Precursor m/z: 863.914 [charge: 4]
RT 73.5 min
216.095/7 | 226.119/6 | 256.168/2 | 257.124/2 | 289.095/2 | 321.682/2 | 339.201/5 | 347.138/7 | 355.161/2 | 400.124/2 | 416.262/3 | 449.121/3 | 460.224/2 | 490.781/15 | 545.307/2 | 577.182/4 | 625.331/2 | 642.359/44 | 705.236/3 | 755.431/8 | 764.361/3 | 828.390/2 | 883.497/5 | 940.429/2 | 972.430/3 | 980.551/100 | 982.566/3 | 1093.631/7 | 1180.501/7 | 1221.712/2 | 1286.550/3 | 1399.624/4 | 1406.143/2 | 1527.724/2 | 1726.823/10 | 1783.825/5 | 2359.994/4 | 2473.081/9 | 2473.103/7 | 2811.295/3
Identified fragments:
| m/z | ion |
|---|---|
| 980.55 | y8 |
| 642.36 | y5 |
| 490.78 | y8^2 |
| 1726.82 | parent^2 |
| 2473.08 | b20 |
| 755.43 | y6 |
| 347.14 | b3 |
| 1093.63 | y9 |
| 216.10 | b2 |
| 1180.50 | b19^2 |
| 226.12 | int(PQ) |
| 1783.83 | b15 |
| 339.20 | int(QLP) |
| 883.50 | y7 |
| 2359.99 | b19 |
| 577.18 | int(QQC[Carbamidomethyl]C[Carbamidomethyl]) |
| 1399.62 | b12 |
| 416.26 | y3 |
| 972.43 | b16^2 |
| 2811.30 | b23 |
| 1286.55 | b11 |
| 764.36 | b13^2 |
| 257.12 | int(QQ) |
| 828.39 | b14^2 |
| 1527.72 | b13 |
| 1406.14 | b23^2 |
| 289.10 | int(QC[Carbamidomethyl]) |
| 321.68 | y5^2 |
| 355.16 | int(PEQ) |
| 1221.71 | y10 |
| 625.33 | y5-NH3 |
| 460.22 | b4 |
| 545.31 | y4 |
Candidate: SQMLQQSSC[Carbamidomethyl]HVLQQQC[Carbamidomethyl]C[Carbamidomethyl]QQLPQIPEQIR
Confidence: low, 50%
Other possibilities: SQMLQQSSC[Carbamidomethyl]HVLQQQC[Carbamidomethyl]C[Carbamidomethyl]QQLPQIPEQLR - low, 50%
Precursor neutral mass: 3451.627 Da

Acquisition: Experimental condition: organism: Hordeum vulgare; strain: Golden Promise; material: embryo; extract: phosphopeptide enrichment (HAMMOC, titania). The proteins were cleaved with trypsin. Instrument of acquisition: TripleTOF 5600.